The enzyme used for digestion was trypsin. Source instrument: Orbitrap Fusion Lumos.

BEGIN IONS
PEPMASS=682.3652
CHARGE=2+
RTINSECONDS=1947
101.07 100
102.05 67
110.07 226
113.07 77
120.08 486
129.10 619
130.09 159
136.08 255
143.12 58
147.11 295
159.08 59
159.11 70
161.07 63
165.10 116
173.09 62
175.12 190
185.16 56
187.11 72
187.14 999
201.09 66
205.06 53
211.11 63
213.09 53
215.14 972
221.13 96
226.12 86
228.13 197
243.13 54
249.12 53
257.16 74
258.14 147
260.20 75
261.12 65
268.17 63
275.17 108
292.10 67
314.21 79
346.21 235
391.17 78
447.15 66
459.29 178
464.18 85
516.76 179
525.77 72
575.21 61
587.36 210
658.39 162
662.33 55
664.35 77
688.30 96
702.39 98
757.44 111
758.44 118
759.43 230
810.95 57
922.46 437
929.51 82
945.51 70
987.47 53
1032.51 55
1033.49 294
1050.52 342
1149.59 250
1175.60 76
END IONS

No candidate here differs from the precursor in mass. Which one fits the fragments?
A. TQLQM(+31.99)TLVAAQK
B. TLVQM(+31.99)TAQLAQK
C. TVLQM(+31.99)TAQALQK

Option: B; peptide: TLVQM(+31.99)TAQLAQK.

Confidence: 0.90
Labelled peaks: imm(Q) 101.07, y1-H2O 129.10, y1-NH3 130.09, y1 147.11, internal-TA 173.09, a2 187.14, b2 215.14, internal-VQ 228.13, y2-H2O 257.16, y2-NH3 258.14, y2 275.17, internal-QM(+31.99) 292.10, b3 314.21, y3 346.21, internal-VQM(+31.99) 391.17, y4 459.29, internal-QM(+31.99)TA 464.18, y9-H2O 2+ 516.76, y9 2+ 525.77, y5 587.36, y6 658.39, y7 759.43, y8 922.46, y9-H2O 1032.51, y9-NH3 1033.49, y9 1050.52, y10 1149.59